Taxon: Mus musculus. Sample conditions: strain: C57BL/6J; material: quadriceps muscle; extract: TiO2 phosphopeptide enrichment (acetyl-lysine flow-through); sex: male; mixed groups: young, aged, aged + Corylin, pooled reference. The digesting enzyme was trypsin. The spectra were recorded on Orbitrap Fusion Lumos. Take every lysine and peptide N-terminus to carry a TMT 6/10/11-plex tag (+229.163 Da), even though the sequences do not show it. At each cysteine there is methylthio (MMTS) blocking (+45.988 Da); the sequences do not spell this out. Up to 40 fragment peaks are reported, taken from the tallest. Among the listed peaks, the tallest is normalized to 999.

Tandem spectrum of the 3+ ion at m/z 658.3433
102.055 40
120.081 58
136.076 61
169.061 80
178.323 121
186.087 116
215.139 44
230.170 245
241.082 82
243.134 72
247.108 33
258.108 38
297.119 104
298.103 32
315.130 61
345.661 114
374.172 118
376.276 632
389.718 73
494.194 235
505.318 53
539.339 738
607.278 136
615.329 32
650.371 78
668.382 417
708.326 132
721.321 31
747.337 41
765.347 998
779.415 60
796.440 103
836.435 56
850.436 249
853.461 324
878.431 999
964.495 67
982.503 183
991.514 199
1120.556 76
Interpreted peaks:
- b6, 878.431
- b5, 765.347
- y2, 539.339
- y1, 376.276
- y3, 668.382
- y5, 853.461
- a6, 850.436
- intact tag, 230.170
- b2, 494.194
- b7, 991.514
- y6, 982.503
- b3, 607.278
- b4, 708.326
- GQ internal, 186.087
- EGQ-H2O internal, 297.119
- y4, 796.440
- y3-H2O, 650.371
- b8, 1120.556
- y4-H2O++, 389.718
- IE internal, 243.134
- y6-H2O, 964.495
- Imm-Y, 136.076
- EGQ internal, 315.130
- y4-NH3, 779.415
- y5-NH3, 836.435
- IT internal, 215.139
- b5-H2O, 747.337
- Imm-E, 102.055
- QE internal, 258.108
Proposed sequence: CDITGLIEGQEYK
Estimated confidence: 99%
Alternative assignments: none in contention
Mods: only the fixed ones; Calculated mass: 1972.0051 Da; Share of listed intensity explained: 90%; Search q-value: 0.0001; From protein: Titin (Ttn, A2ASS6); Location: 17043-17055; Species: Mus musculus; Precursor neutral mass: 1972.008 Da